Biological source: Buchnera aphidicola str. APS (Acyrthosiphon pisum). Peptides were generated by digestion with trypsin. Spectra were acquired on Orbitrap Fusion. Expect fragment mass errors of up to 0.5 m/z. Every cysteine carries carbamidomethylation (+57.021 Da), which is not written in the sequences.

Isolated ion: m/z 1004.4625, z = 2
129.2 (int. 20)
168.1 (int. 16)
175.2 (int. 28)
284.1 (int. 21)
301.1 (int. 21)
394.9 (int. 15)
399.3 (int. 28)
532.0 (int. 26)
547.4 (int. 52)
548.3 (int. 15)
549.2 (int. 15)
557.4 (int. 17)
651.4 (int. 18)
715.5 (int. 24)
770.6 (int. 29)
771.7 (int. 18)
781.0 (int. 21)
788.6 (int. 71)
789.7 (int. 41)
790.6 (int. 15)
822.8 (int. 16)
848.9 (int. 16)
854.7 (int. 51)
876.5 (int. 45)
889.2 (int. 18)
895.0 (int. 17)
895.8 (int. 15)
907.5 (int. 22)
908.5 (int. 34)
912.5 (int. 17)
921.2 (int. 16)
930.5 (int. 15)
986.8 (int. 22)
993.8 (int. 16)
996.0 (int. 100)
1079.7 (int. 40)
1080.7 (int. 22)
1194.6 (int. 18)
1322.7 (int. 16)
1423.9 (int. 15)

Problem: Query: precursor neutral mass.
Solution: Result 2006.910 Da; calc: (m/z − 1.00728) × 2.

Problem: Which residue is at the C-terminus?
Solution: Arginine [R].

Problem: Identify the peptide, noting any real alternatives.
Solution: WNFHTQDATHGNSLSHR
Probability correct: 0.99
Close rivals: none in contention

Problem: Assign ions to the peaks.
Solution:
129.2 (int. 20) unknown
168.1 (int. 16) unknown
175.2 (int. 28) y1
284.1 (int. 21) b2-NH3
301.1 (int. 21) b2
394.9 (int. 15) unknown
399.3 (int. 28) y3
532.0 (int. 26) unknown
547.4 (int. 52) unknown
548.3 (int. 15) unknown
549.2 (int. 15) unknown
557.4 (int. 17) a4
651.4 (int. 18) unknown
715.5 (int. 24) unknown
770.6 (int. 29) y7
771.7 (int. 18) y7 M+1
781.0 (int. 21) y14++
788.6 (int. 71) unknown
789.7 (int. 41) unknown
790.6 (int. 15) unknown
822.8 (int. 16) unknown
848.9 (int. 16) unknown
854.7 (int. 51) y15++
876.5 (int. 45) unknown
889.2 (int. 18) unknown
895.0 (int. 17) unknown
895.8 (int. 15) unknown
907.5 (int. 22) y8
908.5 (int. 34) unknown
912.5 (int. 17) b7-NH3
921.2 (int. 16) unknown
930.5 (int. 15) unknown
986.8 (int. 22) unknown
993.8 (int. 16) unknown
996.0 (int. 100) unknown
1079.7 (int. 40) y10
1080.7 (int. 22) y10 M+1
1194.6 (int. 18) y11
1322.7 (int. 16) y12
1423.9 (int. 15) y13

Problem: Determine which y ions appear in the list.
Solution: y1, y3, y7, y8, y10, y11, y12, y13, y14 and y15.

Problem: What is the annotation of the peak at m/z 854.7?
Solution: m/z 854.7 is assigned as y15++, that is, the last 15 residues (FHTQDATHGNSLSHR), charge 2+.